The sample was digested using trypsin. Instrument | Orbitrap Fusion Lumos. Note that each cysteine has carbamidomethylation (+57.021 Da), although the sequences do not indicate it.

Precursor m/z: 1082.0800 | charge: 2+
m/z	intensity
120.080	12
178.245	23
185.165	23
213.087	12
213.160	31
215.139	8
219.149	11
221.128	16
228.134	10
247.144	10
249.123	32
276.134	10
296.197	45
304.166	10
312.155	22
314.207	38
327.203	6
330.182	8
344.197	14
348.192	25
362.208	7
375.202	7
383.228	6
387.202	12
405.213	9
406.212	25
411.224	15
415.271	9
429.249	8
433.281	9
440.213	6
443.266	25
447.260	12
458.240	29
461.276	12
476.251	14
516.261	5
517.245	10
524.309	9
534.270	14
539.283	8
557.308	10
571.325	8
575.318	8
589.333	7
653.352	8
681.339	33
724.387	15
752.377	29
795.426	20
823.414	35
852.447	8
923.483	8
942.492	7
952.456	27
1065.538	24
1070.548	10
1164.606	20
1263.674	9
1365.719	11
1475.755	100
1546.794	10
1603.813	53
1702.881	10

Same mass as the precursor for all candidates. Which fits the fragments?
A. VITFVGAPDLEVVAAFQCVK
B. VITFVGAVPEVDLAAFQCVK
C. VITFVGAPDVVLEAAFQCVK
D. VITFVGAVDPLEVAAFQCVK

C.

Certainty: secure, 99%
Labelled peaks: {"1475.755": "y13", "1603.813": "y15", "296.197": "b3-H2O", "314.207": "b3", "823.414": "y7", "681.339": "y5", "249.123": "internal TF", "213.160": "b2", "752.377": "y6", "952.456": "y8", "443.266": "b4-H2O", "406.212": "y3", "348.192": "internal TFV", "1065.538": "y9", "185.165": "a2", "312.155": "internal PDV", "1164.606": "y10", "221.128": "internal TF-CO", "411.224": "internal PDVV", "344.197": "internal ITF-H2O", "534.270": "y4", "213.087": "internal PD", "461.276": "b4", "120.080": "immonium F", "219.149": "internal FV-CO", "276.134": "internal FQ", "304.166": "internal FVG", "247.144": "internal FV", "228.134": "internal VGA", "1702.881": "y16", "517.245": "y4-NH3", "1546.794": "y14", "433.281": "a4", "1263.674": "y11", "405.213": "internal TFVG", "524.309": "internal PDVVL", "215.139": "internal IT", "330.182": "internal TFV-H2O", "653.352": "internal PDVVLE", "362.208": "internal ITF", "375.202": "internal FVGA", "516.261": "y4-H2O"}